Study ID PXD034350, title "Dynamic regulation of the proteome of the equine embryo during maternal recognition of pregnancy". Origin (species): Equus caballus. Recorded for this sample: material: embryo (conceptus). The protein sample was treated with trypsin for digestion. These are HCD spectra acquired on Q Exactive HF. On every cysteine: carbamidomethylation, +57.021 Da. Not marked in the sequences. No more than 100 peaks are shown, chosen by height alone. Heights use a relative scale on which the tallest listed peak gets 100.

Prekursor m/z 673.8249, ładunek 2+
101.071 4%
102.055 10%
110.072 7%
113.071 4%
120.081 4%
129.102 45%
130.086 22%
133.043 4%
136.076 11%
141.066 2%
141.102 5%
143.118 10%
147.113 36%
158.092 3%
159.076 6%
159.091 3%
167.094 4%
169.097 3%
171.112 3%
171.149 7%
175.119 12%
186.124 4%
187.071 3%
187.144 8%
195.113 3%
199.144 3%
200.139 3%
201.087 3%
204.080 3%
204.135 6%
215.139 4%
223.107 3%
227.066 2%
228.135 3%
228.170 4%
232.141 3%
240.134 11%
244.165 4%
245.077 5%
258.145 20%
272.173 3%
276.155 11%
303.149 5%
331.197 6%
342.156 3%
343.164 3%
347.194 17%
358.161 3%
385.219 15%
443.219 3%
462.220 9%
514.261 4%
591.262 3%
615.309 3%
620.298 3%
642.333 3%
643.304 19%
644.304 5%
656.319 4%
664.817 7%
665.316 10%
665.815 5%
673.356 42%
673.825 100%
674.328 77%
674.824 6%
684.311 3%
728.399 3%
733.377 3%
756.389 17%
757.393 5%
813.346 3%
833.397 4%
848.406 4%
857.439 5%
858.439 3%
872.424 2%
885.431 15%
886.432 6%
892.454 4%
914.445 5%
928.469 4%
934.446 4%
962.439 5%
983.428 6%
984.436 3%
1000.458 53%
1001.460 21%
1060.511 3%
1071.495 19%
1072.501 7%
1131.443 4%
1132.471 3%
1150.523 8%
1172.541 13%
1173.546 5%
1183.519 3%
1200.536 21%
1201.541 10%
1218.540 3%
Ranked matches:
* RLDEELEDAEK - 0.99
Modified residues: none | Formula: C55H91N15O24 | Theoretical neutral mass: 1345.6361 Da | Mass error: -0.7 ppm | Intensity explained: 71% | Bond coverage: 8 of 10 | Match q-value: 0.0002 | Observed mass: 1345.635 Da | Order not fixed by the main ion series: R1-D3
Annotated peaks: 147.113 y(1)+ | 276.155 y(2)+ | 347.194 y(3)+ | 462.220 y(4)+ | 591.262 y(5)+ | 962.439 y(8)+ | 385.219 b(3)+ | 514.261 b(4)+ | 643.304 b(5)+ | 756.389 b(6)+ | 885.431 b(7)+ | 443.219 b(7)++ | 1000.458 b(8)+ | 1071.495 b(9)+ | 1200.536 b(10)+ | 129.102 y(1)-H2O+ | 130.086 y(1)-NH3+ | 258.145 y(2)-H2O+ | 1172.541 y(10)-H2O+ | 983.428 b(8)-NH3+ | 1183.519 b(10)-NH3+ | 615.309 a(5)+ | 728.399 a(6)+ | 857.439 a(7)+ | 664.817 parent-H2O++ | 665.316 parent-NH3++ | 673.825 parent++ | 159.076 DA-CO internal | 187.071 DA internal | 201.087 AE internal | 227.066 DE-H2O internal | 245.077 DE internal | 358.161 LDE internal | 102.055 imm. E | 644.304 b(5)+ isotope | 665.815 parent-NH3++ isotope | 674.328 parent++ isotope | 674.824 parent++ 2nd isotope | 757.393 b(6)+ isotope | 858.439 a(7)+ isotope | 886.432 b(7)+ isotope | 984.436 b(8)-NH3+ isotope | 1001.460 b(8)+ isotope | 1072.501 b(9)+ isotope | 1173.546 y(10)-H2O+ isotope | 1201.541 b(10)+ isotope